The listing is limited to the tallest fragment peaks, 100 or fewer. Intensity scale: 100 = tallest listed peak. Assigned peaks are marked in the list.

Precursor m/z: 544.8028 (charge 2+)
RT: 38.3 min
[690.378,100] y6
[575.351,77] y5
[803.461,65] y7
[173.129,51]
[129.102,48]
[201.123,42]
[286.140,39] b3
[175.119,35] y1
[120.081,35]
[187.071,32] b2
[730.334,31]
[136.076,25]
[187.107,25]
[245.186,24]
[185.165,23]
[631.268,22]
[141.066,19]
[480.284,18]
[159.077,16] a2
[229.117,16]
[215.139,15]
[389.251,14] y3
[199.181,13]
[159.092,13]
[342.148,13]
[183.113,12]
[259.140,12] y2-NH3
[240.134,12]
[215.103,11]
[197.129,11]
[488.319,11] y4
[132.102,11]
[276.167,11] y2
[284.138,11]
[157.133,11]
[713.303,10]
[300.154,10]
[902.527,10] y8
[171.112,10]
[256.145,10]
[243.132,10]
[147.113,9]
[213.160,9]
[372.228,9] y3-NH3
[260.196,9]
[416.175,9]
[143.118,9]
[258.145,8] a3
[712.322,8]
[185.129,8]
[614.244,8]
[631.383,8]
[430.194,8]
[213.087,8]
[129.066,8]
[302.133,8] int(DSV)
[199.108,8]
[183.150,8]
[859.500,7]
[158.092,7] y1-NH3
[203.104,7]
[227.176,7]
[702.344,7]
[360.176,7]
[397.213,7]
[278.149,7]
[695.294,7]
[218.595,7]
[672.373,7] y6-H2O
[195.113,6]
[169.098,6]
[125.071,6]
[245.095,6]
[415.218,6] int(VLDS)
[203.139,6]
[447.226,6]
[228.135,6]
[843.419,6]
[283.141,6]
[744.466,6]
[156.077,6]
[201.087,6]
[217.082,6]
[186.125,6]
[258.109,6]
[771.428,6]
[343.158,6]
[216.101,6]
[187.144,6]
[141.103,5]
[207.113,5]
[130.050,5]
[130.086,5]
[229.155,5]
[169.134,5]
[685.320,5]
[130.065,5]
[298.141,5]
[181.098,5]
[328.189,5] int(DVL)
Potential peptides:
#1 ADVLDSVLTR, 99%
Modifications: none | Calculated mass: 1087.5873 Da | Error: +3.4 ppm | Residues the ladder does not order: A1-D2

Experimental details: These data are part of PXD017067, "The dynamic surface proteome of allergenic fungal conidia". Sample details: organism: Alternaria alternata; material: resting conidia. Enzyme: trypsin. The instrument in this experiment was Q Exactive.